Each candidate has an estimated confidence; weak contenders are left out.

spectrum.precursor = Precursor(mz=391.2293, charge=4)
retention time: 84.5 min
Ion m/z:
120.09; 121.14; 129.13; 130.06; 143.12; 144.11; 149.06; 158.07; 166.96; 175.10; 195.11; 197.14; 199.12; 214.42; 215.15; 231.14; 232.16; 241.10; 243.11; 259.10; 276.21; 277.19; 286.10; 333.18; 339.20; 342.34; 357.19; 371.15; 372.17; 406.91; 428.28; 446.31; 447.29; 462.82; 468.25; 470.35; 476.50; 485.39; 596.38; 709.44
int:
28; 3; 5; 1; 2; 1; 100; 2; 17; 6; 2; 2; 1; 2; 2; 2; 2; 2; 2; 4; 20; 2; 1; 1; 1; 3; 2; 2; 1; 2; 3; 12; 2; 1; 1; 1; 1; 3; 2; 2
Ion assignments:
175.10: y1 +R
276.21: y2 +T
446.31: y4 +GL
485.39: b4
158.07: y1-NH3
259.10: y2-NH3
428.28: y4-H2O
120.09: imm F
447.29: y4 13C
Call: KLDKLLEEFGLTR
Confidence: 0.99
PTMs: none; Elemental formula: C71H120N18O21; Mass error: +0.4 ppm; Cleavages seen: 4 of 12; Observed mass: 1560.888 Da; Residues the ladder does not order: K1-K4, L5-F9, G10-L11

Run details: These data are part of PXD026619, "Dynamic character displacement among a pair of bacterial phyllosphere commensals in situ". Species in the dataset: Rhizobium sp. Leaf68 and Sphingomonas sp. Leaf257. The digestion used trypsin. Precursors were fragmented using HCD; instrument: Orbitrap Fusion. Fragment masses are of low resolution, good to about 0.5 m/z.